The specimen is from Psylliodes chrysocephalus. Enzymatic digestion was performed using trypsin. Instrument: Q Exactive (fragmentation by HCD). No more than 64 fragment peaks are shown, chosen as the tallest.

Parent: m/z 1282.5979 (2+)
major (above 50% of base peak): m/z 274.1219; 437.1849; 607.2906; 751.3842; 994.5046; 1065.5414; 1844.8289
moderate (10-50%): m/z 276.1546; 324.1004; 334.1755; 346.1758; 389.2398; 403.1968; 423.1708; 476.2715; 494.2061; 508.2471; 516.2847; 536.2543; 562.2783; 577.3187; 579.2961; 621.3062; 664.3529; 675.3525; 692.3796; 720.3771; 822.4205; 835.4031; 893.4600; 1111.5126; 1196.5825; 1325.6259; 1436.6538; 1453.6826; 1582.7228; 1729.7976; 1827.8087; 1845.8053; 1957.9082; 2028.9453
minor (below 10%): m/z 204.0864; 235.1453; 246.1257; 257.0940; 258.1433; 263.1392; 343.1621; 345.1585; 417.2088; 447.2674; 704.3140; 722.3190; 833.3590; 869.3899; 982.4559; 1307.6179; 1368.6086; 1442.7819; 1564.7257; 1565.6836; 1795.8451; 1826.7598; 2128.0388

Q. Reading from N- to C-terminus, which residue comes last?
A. Residue: lysine (K).

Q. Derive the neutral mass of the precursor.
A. 2563.181 Da [(m/z − 1.00728) × 2].

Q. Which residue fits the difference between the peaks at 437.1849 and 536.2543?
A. Difference 99.0694, in line with valine (V) (residue mass 99.0684).

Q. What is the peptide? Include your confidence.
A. LC(+57.02)YVALDFEQEMATAASSTSLEK (high)

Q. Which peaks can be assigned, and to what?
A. int. YV-CO at 235.1453, a2 at 246.1257, y2-H2O at 258.1433, int. YV at 263.1392, b2 at 274.1219, y2 at 276.1546, int. C(+57.02)Y at 324.1004, int. YVA at 334.1755, y3 at 389.2398, int. C(+57.02)YV at 423.1708, b3 at 437.1849, y4 at 476.2715, int. C(+57.02)YVA at 494.2061, b4 at 536.2543, y5 at 577.3187, a5 at 579.2961, b5 at 607.2906, y6 at 664.3529, a6 at 692.3796, b6 at 720.3771, y7 at 751.3842, y8 at 822.4205, b7 at 835.4031, y9 at 893.4600, y10 at 994.5046, y11 at 1065.5414, b9 at 1111.5126, y12 at 1196.5825, y13-H2O at 1307.6179, y13 at 1325.6259, b11 at 1368.6086, y14-NH3 at 1436.6538, y14 at 1453.6826, y15-H2O at 1564.7257, y15 at 1582.7228, y16 at 1729.7976, y17-NH3 at 1827.8087, y17 at 1844.8289, y18 at 1957.9082, y19 at 2028.9453

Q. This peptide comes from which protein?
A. Actin (PSYICH_LOCUS13795, A0A9P0D3M3), residues 217 to 239.